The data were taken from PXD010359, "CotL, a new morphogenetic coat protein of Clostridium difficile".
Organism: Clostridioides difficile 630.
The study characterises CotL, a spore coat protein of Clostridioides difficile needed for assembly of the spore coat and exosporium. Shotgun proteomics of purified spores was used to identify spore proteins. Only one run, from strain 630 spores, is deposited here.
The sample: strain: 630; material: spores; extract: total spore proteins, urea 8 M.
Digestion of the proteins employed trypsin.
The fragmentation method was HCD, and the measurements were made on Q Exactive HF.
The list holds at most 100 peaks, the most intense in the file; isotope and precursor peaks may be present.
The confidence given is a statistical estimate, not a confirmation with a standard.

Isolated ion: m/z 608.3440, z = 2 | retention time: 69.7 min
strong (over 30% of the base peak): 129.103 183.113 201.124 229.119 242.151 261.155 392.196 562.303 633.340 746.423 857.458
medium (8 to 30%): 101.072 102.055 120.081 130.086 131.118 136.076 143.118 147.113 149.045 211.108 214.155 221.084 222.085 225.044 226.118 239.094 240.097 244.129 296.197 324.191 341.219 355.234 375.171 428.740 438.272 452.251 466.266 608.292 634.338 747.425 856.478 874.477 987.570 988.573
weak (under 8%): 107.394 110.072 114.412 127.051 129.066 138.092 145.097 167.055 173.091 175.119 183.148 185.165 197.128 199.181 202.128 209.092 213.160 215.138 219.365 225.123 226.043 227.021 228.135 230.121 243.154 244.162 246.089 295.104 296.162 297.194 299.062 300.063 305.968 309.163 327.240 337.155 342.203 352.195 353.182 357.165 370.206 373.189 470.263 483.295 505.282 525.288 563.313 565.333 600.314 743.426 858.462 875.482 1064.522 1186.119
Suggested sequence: EVIQIAGIMNK [99%]
Modified residues: none | Precursor error: +3.4 ppm | Cleavages seen: 9 of 10 | Protein: 2-methylserine hydroxymethyltransferase (glyA1, Q183S3) | Residues: 373-383 | Precursor neutral mass: 1214.673 Da
Assignments: 147.113: y1 +K, 261.155: y2 +N, 392.196: y3 +M, 505.282: y4 +I, 562.303: y5 +G, 633.340: y6 +A, 746.423: y7 +I, 874.477: y8 +Q, 987.570: y9 +I, 229.119: b2 +EV, 342.203: b3 +I, 470.263: b4 +Q, 129.103: y1-18, 130.086: y1-17, 244.129: y2-17, 375.171: y3-17, 857.458: y8-17, 211.108: b2-18, 324.191: b3-18, 452.251: b4-18, 565.333: b5-18, 102.055: a1, 201.124: a2, 129.066: int(AG), 185.165: int(VI-28), 213.160: int(VI), 214.155: int(IQ-28), 242.151: int(IQ), 246.089: int(MN), 341.219: int(VIQ), 355.234: int(IQI), 370.206: int(QIAG), 373.189: int(AGIM), 101.072: Imm-Q, 202.128: a2 M+1, 230.121: b2 M+1, 243.154: int(IQ) M+1, 634.338: y6 M+1, 747.425: y7 M+1, 858.462: y8-17 M+1, 875.482: y8 M+1, 988.573: y9 M+1